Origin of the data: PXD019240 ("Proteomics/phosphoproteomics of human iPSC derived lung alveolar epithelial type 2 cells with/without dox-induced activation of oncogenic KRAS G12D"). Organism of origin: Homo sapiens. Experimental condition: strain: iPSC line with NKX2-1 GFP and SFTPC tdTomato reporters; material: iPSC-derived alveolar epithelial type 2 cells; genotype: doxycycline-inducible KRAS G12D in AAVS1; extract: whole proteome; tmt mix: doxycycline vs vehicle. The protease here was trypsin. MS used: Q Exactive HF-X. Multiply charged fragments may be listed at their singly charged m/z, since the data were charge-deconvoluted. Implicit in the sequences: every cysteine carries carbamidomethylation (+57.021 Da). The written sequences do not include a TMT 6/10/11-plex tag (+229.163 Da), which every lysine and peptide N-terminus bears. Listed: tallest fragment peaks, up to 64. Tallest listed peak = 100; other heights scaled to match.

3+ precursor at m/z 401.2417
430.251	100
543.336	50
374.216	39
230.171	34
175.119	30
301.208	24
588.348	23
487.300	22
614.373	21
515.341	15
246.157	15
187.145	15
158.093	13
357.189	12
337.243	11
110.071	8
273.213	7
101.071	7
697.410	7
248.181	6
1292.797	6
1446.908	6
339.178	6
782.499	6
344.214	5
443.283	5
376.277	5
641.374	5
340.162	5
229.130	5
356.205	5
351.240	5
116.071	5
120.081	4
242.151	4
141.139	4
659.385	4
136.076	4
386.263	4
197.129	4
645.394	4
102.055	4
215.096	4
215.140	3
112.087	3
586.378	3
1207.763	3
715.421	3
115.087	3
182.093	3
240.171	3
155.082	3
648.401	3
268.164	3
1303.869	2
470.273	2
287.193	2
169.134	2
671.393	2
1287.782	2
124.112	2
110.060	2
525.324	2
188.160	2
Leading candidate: AELATLQAR
Estimated confidence: 99%
Theoretical neutral mass: 1200.7029 Da | Intensity explained: 77% | Cleavages seen: 8 of 8 | Source protein: Centrosomal protein of 131 kDa (CEP131, Q9UPN4) | Measured neutral mass: 1200.703 Da | Stretches of unproven order: none
Interpreted peaks:
430.251	100 b2
543.336	50 b3
374.216	39 y3
230.171	34 whole tag
175.119	30 y1
301.208	24 b1
588.348	23 y5
487.300	22 y4
614.373	21 b4
515.341	15 a3
246.157	15 y2
187.145	15 int TL-CO
158.093	13 y1-NH3
357.189	12 y3-NH3
337.243	11 ?
110.071	8 ?
273.213	7 a1
101.071	7 imm(Q)
697.410	7 b5-H2O
248.181	6 ?
1292.797	6 ?
1446.908	6 ?
339.178	6 ?
782.499	6 ?
344.214	5 ?
443.283	5 ?
376.277	5 ?
641.374	5 y6-H2O
340.162	5 ?
229.130	5 y2-NH3
356.205	5 y3-H2O
351.240	5 ?
116.071	5 ?
120.081	4 ?
242.151	4 int LQ
141.139	4 ?
659.385	4 y6
136.076	4 ?
386.263	4 ?
197.129	4 int TL-H2O
645.394	4 ?
102.055	4 imm(E)
215.096	4 ?
215.140	3 int TL
112.087	3 imm(R-NH3)
586.378	3 a4
1207.763	3 ?
715.421	3 b5
115.087	3 ?
182.093	3 ?
240.171	3 ?
155.082	3 ?
648.401	3 ?
268.164	3 ?
1303.869	2 ?
470.273	2 y4-NH3
287.193	2 ?
169.134	2 ?
671.393	2 ?
1287.782	2 ?
124.112	2 ?
110.060	2 ?
525.324	2 b3-H2O
188.160	2 ?